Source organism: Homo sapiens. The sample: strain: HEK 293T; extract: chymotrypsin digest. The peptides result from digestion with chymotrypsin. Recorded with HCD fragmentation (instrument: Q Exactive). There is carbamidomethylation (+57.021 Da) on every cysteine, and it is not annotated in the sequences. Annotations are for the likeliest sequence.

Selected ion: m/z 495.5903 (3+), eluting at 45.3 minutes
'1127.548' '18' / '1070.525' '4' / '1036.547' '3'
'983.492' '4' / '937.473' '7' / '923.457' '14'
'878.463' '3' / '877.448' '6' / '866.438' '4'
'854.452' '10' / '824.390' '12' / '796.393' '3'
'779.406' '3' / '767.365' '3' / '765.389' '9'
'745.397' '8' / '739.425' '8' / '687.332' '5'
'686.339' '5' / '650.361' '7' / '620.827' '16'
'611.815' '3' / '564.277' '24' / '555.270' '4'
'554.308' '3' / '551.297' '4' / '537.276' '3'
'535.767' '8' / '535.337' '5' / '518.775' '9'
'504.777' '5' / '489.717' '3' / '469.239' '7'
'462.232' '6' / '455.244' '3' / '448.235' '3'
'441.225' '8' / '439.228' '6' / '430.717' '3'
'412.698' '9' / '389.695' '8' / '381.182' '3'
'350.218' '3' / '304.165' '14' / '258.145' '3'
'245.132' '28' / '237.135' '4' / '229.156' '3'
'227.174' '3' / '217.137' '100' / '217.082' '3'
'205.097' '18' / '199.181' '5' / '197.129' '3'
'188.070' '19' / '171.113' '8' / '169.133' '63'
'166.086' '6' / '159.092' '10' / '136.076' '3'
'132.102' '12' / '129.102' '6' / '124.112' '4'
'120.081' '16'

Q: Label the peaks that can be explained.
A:
y_1+	205.097
y_2+	304.165
y_3+	441.225
y_4+	554.308
y_6+	739.425
y_7+	854.452
y_8+	983.492
y_9+	1070.525
y_9++	535.767
y_10+	1127.548
y_10++	564.277
y_12++	686.339
b_2+	245.132
y_10-H2O++	555.270
y_11-H2O++	611.815
a_2+	217.137
internal IG	171.113
internal SE	217.082
internal HV	237.135
internal IGS	258.145
internal IHV	350.218
immonium W	159.092

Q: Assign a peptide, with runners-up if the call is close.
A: IMIGSEDGKIHVW (very high, 99%)

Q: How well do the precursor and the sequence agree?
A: theoretical_mz=495.5904; error=-0.2 ppm.

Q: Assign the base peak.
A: The peak at m/z 217.137 comes from a_2+, that is, the first 2 residues (IM), charge 1+, minus CO.

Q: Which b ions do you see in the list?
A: b2.

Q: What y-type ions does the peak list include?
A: y1, y2, y3, y4, y6, y7, y8, y9, y10 and y12.